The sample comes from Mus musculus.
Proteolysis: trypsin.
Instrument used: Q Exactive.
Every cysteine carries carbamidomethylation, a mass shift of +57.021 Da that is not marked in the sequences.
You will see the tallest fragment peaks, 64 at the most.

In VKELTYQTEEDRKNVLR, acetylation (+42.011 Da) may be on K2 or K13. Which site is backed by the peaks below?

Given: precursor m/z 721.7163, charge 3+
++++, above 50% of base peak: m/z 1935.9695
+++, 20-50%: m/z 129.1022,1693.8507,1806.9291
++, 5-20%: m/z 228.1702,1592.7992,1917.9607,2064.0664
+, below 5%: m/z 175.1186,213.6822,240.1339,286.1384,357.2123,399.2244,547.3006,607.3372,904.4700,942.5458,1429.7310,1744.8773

The modification is assigned to K13: VKELTYQTEEDRK(+42.01)NVLR. The evidence from y13 at 1693.8507, y14 at 1806.9291 and y15 at 1935.9695 fits K13 and not K2.

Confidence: 99%
Annotation: y1 (175.12), y7 (942.55), y11 (1429.73), y12 (1592.80), y13 (1693.85), y14 (1806.93), y15 (1935.97), y16 (2064.07), b2 (228.17), b3 (357.21), y15-H2O (1917.96)